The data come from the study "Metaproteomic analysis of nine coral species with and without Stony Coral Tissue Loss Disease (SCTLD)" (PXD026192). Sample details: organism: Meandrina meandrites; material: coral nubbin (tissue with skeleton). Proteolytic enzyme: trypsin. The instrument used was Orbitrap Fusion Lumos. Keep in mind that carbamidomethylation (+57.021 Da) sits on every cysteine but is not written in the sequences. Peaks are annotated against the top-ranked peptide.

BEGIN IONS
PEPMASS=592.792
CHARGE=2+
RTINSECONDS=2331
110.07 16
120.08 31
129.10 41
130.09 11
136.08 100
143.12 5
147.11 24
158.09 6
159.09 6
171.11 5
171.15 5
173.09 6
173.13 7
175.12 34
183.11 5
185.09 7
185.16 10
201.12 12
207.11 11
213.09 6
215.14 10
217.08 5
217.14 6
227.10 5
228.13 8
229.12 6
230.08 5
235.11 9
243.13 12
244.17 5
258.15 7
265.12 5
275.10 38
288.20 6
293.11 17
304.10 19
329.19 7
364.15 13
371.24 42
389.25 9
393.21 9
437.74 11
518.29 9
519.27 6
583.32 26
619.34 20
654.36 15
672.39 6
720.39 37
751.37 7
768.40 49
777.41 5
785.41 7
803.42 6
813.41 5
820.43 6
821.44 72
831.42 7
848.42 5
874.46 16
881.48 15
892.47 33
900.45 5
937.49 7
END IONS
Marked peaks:
136.08: Y immonium
158.09: y(1)-NH3
173.09: int(AT)
175.12: y(1)
207.11: int(YA-CO)
215.14: int(TL)
235.11: int(YA)
265.12: a(2)
275.10: b(2)-H2O
288.20: y(2)
293.11: b(2)
364.15: b(3)
371.24: y(3)-H2O
389.25: y(3)
437.74: y(8)-H2O^2+
518.29: y(4)
519.27: y(9)-H2O^2+
619.34: y(5)
720.39: y(6)
803.42: y(7)-H2O
821.44: y(7)
874.46: y(8)-H2O
892.47: y(8)
Suggested sequence: [Acetyl]-SYATTTETLR
Chance of being right: 0.99
Formula: C50H81N13O20; Calculated monoisotopic mass: 1183.5721 Da; Explained intensity: 53%; Bonds covered: 8 of 9; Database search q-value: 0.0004; Observed mass: 1183.569 Da